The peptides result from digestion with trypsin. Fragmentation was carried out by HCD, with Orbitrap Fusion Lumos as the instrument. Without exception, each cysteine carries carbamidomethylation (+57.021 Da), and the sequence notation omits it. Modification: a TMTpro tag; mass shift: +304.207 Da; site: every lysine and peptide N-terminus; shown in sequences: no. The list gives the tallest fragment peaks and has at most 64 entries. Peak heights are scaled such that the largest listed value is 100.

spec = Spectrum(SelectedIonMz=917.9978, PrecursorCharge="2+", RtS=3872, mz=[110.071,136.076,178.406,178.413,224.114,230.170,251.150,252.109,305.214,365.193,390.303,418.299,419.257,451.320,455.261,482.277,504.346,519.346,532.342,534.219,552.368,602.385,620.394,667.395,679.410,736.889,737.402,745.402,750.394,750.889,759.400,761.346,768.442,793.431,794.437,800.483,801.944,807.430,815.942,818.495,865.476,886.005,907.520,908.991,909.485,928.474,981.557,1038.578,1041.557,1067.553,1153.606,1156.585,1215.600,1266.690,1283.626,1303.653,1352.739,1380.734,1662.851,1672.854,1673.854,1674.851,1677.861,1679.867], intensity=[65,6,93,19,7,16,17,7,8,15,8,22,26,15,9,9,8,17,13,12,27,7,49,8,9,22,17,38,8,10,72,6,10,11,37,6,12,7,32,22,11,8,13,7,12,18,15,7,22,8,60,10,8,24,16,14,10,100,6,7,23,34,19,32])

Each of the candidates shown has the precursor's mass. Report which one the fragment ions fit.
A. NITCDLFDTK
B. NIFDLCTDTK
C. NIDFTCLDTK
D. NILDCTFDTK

(B)

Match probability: 99%
Interpreted peaks:
- 305.214: intact tag
- 419.257: b1
- 451.320: y1
- 504.346: a2
- 532.342: b2
- 552.368: y2
- 667.395: y3
- 679.410: b3
- 768.442: y4
- 794.437: b4
- 907.520: b5
- 908.991: precursor-H2O²⁺
- 909.485: precursor-NH3²⁺
- 928.474: y5
- 1041.557: y6
- 1067.553: b6
- 1156.585: y7
- 1283.626: b8
- 1303.653: y8